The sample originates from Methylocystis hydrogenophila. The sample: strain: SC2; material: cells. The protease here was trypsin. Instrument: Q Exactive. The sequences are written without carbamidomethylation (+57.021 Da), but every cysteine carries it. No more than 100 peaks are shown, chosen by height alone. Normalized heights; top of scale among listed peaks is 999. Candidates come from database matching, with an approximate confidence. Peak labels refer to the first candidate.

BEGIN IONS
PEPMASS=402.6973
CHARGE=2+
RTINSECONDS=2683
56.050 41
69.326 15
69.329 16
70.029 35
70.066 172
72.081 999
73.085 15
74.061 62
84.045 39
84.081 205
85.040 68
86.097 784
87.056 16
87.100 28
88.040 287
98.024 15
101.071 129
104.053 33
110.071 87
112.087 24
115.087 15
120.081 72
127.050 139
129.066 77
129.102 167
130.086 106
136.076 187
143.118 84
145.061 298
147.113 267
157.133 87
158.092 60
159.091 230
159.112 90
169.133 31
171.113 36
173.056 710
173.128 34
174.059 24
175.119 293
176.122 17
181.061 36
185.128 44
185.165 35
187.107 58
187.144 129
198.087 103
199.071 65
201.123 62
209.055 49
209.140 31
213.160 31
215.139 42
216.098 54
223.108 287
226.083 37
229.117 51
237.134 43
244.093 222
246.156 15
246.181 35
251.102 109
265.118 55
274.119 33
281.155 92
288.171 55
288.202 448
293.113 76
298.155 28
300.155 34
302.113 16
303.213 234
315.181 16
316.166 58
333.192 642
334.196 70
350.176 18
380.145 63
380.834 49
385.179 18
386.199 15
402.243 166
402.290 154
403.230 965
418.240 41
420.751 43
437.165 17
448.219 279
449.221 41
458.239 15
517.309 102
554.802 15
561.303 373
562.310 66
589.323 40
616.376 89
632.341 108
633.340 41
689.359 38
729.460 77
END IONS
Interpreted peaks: 147.113: y1 +K, 333.192: y2 +W, 448.219: y3 +D, 561.303: y4 +L, 281.155: y4++, 632.341: y5 +A, 689.359: y6 +G, 173.056: b2 +DG, 244.093: b3 +A, 129.102: y1-H2O, 130.086: y1-NH3, 315.181: y2-H2O, 316.166: y2-NH3, 226.083: b3-H2O, 88.040: a1, 145.061: a2, 216.098: a3, 101.071: int GA-CO, 129.066: int GA, 157.133: int AL-CO, 185.128: int AL, 201.123: int LD-CO, 229.117: int LD, 274.119: int DW-CO, 300.155: int ALD, 302.113: int DW, 84.081: imm(K-NH3), 86.097: imm(L/I), 159.091: imm(W), 87.100: imm(L/I) 13C, 174.059: b2 13C, 334.196: y2 13C, 449.221: y3 13C, 562.310: y4 13C, 633.340: y5 13C
Matches:
#1 DGALDWK (99%)
Modifications: none
Chemical formula: C36H53N9O12
Theoretical neutral mass: 803.3814 Da
Cleavages seen: 6 of 6
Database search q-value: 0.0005
Neutral mass: 803.380 Da
Residues the ladder does not order: none
Looks chimeric with: VSYELVVDKR (3+), giving 175.119: y1, 187.107: b2, 303.213: y2, 418.240: y3, 517.309: y4, 616.376: y5, 729.460: y6